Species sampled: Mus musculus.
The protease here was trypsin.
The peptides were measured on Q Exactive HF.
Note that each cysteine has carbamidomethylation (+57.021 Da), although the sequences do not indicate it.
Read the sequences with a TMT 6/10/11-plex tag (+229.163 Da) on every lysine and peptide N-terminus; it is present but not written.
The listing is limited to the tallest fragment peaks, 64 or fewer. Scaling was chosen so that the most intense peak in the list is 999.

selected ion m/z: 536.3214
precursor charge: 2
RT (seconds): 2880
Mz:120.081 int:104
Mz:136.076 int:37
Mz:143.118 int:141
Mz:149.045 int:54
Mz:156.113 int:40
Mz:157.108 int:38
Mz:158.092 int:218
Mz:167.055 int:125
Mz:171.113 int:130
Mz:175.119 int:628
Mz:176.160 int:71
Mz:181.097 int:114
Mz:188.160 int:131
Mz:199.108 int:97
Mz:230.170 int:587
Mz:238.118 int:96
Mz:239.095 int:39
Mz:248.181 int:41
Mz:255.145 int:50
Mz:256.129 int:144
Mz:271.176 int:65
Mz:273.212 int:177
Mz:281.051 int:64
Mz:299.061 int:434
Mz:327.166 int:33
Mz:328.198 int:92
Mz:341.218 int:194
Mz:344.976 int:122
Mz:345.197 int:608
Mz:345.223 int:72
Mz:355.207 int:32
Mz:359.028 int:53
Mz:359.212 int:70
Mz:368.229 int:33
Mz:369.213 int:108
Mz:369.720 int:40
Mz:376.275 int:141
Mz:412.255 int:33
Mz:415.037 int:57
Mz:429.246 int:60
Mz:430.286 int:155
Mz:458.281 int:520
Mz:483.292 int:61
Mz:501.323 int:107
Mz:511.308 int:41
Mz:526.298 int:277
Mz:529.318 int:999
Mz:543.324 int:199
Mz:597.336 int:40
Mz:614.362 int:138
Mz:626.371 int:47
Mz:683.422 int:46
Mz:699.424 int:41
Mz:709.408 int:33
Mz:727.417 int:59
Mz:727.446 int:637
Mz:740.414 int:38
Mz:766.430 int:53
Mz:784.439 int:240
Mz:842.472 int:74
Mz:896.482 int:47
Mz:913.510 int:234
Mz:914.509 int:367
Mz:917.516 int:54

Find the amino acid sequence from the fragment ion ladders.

Given a precursor m/z of 536.3214 and a charge of 2+, the neutral mass equals 1070.628 Da.

y series, C-terminal residue first, counted from water plus a proton (19.018):
y1 175.119: +156.101 = R
y3 345.223: +170.104 = a gap, perhaps A + V, or G + L/I
y5 543.324: +198.101 = a gap, perhaps P + T
y6 614.362: +71.038 = A
y7 727.446: +113.084 = L/I
How far from the last y ion to MH+? 344.19 = D with the terminal +229.16

b ladder, starting at 1.007 for a proton, read from the N-terminus:
b1 345.197: +344.190 = D with the terminal +229.16
b2 458.281: +113.084 = L/I
b3 529.318: +71.037 = A
b4 626.371: +97.053 = P
b5 727.417: +101.046 = T
b6 784.439: +57.022 = G
How far from the last b ion to MH+ minus water? 269.19 = a gap, perhaps L/I + R

Between the cleavages of b 784.439 and y 175.119, by the precursor mass: 113.08 = L/I

Result: DLAPTGIR, 1070.629 Da (calculated). The ladders do not distinguish L from I.

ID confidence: 99%
Labelled peaks: int(GI-CO) (143.118) | y1-H2O (157.108) | y1-NH3 (158.092) | int(GI) (171.113) | y1 (175.119) | int(PT-H2O) (181.097) | int(PT) (199.108) | intact tag (230.170) | int(PTG-H2O) (238.118) | int(PTG) (256.129) | y2-NH3 (271.176) | int(APTG) (327.166) | y3-NH3 (328.198) | b1 (345.197) | y3 (345.223) | int(PTGI) (369.213) | y4-NH3 (429.246) | a2 (430.286) | b2 (458.281) | a3 (501.323) | b3-H2O (511.308) | y5-NH3 (526.298) | b3 (529.318) | y5 (543.324) | y6-NH3 (597.336) | y6 (614.362) | b4 (626.371) | a5 (699.424) | b5-H2O (709.408) | b5 (727.417) | y7 (727.446) | b6-H2O (766.430) | b6 (784.439)